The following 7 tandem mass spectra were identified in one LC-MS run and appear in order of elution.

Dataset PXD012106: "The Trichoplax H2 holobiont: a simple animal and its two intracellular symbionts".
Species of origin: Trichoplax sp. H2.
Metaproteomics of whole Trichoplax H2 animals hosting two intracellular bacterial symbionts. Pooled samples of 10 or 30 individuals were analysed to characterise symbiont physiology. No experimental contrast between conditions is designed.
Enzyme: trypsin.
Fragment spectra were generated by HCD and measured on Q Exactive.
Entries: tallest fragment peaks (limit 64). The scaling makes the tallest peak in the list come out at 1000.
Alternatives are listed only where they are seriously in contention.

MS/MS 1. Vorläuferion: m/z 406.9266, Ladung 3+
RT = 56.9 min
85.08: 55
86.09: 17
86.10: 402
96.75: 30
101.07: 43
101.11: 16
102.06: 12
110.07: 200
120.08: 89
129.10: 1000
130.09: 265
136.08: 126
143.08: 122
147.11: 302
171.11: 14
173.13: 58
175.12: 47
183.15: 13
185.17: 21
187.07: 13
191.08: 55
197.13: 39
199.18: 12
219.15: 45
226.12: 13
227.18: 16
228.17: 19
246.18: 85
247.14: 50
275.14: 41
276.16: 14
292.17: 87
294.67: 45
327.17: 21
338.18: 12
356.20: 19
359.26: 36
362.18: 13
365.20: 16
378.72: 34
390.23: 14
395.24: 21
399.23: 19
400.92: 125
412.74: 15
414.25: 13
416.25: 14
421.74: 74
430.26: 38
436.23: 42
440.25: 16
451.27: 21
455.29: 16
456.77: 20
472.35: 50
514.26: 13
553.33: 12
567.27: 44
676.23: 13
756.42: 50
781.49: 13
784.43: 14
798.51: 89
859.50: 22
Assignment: KYKPTQIIVK via the M+1 peak [0.99]
Bond coverage: 6 of 9
Annotation: 147.11: y1, 246.18: y2, 359.26: y3, 472.35: y4, 798.51: y7, 292.17: b2, 859.50: b7, 430.26: b7++, 129.10: y1-H2O, 130.09: y1-NH3, 228.17: y2-H2O, 781.49: y7-NH3, 455.29: y8-NH3++, 275.14: b2-NH3, 365.20: b6-NH3++, 421.74: b7-NH3++, 101.11: a1, 400.92: precursor-NH3+++, 199.18: internal II-CO, 227.18: internal II, 327.17: internal PTQ, 440.25: internal PTQI, 553.33: internal PTQII, 86.10: imm(L/I), 101.07: imm(Q), 136.08: imm(Y)

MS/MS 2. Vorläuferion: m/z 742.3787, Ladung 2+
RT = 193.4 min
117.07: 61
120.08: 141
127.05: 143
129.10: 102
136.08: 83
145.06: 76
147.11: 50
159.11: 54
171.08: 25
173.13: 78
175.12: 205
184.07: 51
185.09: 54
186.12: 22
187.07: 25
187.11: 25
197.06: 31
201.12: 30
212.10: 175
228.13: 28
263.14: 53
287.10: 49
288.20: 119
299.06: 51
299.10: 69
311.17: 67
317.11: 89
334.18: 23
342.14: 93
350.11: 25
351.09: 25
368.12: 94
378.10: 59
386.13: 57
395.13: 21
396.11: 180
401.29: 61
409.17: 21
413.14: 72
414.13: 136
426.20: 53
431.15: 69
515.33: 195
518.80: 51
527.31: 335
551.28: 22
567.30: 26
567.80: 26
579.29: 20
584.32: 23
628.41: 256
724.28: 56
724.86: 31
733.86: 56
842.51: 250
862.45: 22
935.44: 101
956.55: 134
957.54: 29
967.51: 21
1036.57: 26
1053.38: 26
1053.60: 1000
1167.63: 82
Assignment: GSGDNPNVDINILR [0.99]
Bond coverage: 10 of 13
Annotation: 175.12: y1, 288.20: y2, 401.29: y3, 515.33: y4, 628.41: y5, 842.51: y7, 956.55: y8, 1053.60: y9, 527.31: y9++, 1167.63: y10, 584.32: y10++, 145.06: b2, 317.11: b4, 431.15: b5, 1036.57: y9-NH3, 518.80: y9-NH3++, 127.05: b2-H2O, 184.07: b3-H2O, 299.10: b4-H2O, 413.14: b5-H2O, 414.13: b5-NH3, 724.28: b8-NH3, 117.07: a2, 733.86: precursor-NH3++, 212.10: internal NP, 228.13: internal IN, 287.10: internal GDN, 311.17: internal PNV, 426.20: internal PNVD

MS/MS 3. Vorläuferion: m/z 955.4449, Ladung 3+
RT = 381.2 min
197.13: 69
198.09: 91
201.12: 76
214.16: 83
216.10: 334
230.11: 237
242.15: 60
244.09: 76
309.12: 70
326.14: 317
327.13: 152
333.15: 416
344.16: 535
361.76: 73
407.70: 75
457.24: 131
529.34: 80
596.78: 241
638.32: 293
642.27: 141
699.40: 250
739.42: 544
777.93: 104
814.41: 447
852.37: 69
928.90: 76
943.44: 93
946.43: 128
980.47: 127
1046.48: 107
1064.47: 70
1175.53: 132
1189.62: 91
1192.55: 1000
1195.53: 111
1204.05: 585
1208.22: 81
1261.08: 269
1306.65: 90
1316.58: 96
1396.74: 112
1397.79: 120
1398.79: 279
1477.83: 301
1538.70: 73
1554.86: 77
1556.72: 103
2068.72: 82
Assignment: NTQIGEENFQFYSLPDLNDGRYDK via the M+1 peak [0.90]
Bond coverage: 8 of 23
Annotation: 638.32: y5, 980.47: y8, 1192.55: y10, 596.78: y10++, 1046.48: y17++, 1175.53: y19++, 1204.05: y20++, 216.10: b2, 344.16: b3, 457.24: b4, 1538.70: y13-NH3, 1195.53: y20-NH3++, 198.09: b2-H2O, 326.14: b3-H2O, 327.13: b3-NH3, 201.12: internal SL, 214.16: internal QI-CO, 230.11: internal TQ, 242.15: internal QI, 244.09: internal EN

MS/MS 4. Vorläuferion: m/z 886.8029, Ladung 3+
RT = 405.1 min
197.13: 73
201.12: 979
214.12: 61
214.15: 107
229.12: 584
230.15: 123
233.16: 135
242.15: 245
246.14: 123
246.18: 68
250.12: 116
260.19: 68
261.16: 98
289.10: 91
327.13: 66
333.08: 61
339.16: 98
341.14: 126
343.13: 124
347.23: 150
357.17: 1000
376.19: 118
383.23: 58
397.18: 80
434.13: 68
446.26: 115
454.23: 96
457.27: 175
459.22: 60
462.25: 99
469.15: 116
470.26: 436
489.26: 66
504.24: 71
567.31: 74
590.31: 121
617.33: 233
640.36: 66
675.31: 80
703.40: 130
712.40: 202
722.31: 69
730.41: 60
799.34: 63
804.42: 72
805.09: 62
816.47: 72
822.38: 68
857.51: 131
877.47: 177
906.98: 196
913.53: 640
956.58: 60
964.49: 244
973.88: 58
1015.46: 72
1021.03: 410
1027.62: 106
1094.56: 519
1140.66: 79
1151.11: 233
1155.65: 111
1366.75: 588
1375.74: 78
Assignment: DLQLFIDGC[Carbamidomethyl]TKPENLPLLQDTVK via the M+1 peak [0.99]
Bond coverage: 15 of 22
Annotation: 246.18: y2, 347.23: y3, 462.25: y4, 590.31: y5, 703.40: y6, 816.47: y7, 913.53: y8, 457.27: y8++, 1140.66: y10, 1366.75: y12, 906.98: y16++, 964.49: y17++, 1021.03: y18++, 1094.56: y19++, 1151.11: y20++, 229.12: b2, 357.17: b3, 470.26: b4, 617.33: b5, 730.41: b6, 339.16: b3-H2O, 712.40: b6-H2O, 201.12: a2, 214.15: internal LQ-CO, 230.15: internal TK, 233.16: internal LF-CO, 242.15: internal LQ, 261.16: internal LF, 333.08: internal DGC[Carbamidomethyl], 341.14: internal PEN, 376.19: internal FID, 434.13: internal DGC[Carbamidomethyl]T, 454.23: internal PENL, 489.26: internal LFID, 567.31: internal PLLQD

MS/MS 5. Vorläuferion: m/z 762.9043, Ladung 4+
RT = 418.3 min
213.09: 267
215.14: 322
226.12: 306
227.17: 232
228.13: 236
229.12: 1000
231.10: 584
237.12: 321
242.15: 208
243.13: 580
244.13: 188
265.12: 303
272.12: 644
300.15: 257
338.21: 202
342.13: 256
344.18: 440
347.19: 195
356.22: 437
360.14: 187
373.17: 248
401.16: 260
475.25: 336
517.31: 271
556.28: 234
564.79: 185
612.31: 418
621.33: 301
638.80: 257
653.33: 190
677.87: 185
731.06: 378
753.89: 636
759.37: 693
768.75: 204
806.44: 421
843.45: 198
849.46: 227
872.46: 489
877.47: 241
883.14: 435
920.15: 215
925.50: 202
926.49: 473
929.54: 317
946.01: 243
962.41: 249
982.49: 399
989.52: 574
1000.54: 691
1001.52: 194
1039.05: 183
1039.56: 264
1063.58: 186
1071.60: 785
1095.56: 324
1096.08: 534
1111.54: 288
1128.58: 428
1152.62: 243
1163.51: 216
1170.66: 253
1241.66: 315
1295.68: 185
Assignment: GDVETELLNVSHTNALLLQQLFHQAEK via the M+1 peak [0.99]
Bond coverage: 18 of 26
Annotation: 347.19: y3, 475.25: y4, 612.31: y5, 759.37: y6, 872.46: y7, 1128.58: y9, 564.79: y9++, 1241.66: y10, 621.33: y10++, 677.87: y11++, 877.47: y15++, 946.01: y16++, 989.52: y17++, 1039.05: y18++, 1096.08: y19++, 731.06: y19+++, 1152.62: y20++, 768.75: y20+++, 806.44: y21+++, 849.46: y22+++, 883.14: y23+++, 272.12: b3, 401.16: b4, 1111.54: y9-NH3, 556.28: y9-NH3++, 638.80: b12-H2O++, 244.13: a3, 373.17: a4, 213.09: internal ET-H2O, 215.14: internal EL-CO, 227.17: internal LL, 228.13: internal LN, 229.12: internal VE, 231.10: internal ET, 242.15: internal LQ, 243.13: internal EL, 338.21: internal ELL-H2O, 342.13: internal ETE-H2O, 344.18: internal TEL, 356.22: internal ELL, 360.14: internal ETE, 1039.56: y18++ isotope

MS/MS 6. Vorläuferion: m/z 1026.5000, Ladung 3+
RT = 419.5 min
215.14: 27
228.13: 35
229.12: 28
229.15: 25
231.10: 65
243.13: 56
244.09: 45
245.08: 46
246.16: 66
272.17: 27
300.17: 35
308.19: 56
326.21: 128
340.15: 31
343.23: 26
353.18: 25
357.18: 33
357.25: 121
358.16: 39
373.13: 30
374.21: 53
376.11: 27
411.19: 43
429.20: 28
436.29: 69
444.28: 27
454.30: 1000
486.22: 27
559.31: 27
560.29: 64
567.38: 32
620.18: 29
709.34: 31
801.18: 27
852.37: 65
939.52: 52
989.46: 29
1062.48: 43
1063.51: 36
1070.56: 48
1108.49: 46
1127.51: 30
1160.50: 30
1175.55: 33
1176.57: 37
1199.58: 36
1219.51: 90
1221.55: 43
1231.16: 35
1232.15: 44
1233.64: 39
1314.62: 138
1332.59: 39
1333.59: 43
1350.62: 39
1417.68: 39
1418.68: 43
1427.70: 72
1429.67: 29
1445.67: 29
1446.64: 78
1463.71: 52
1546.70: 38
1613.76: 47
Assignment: TEFSSSNVQQLELWIDEMDEQLPPLK via the M+1 peak [0.99]
Bond coverage: 14 of 25
Annotation: 357.25: y3, 454.30: y4, 567.38: y5, 939.52: y8, 1070.56: y9, 1199.58: y10, 1314.62: y11, 1427.70: y12, 1613.76: y13, 231.10: b2, 852.37: b8, 1108.49: b10, 1221.55: b11, 1350.62: b12, 1463.71: b13, 436.29: y4-H2O, 1332.59: b12-H2O, 1333.59: b12-NH3, 1445.67: b13-H2O, 215.14: internal LE-CO, 228.13: internal VQ, 229.12: internal ID, 243.13: internal LE, 245.08: internal DE, 272.17: internal LW-CO, 300.17: internal LW, 308.19: internal LPP, 340.15: internal IDE-H2O, 358.16: internal IDE, 373.13: internal DEQ, 376.11: internal DEM, 486.22: internal DEQL

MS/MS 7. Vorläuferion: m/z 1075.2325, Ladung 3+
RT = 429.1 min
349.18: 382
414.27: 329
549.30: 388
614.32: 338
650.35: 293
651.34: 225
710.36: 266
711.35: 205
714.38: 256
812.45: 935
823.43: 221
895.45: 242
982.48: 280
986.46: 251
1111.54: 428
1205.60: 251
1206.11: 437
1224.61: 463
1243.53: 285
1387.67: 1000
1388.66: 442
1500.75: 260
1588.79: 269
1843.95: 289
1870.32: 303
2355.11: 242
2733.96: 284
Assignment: VIESNAVVPGGGAVEAALSIYLENFATSLSSR via the M+2 peak [0.90]
Bond coverage: 10 of 31
Annotation: 349.18: y3, 549.30: y5, 650.35: y6, 982.48: y9, 1111.54: y10, 1224.61: y11, 1387.67: y12, 1500.75: y13, 1205.60: y24++, 614.32: b6, 812.45: b8, 1206.11: y24++ isotope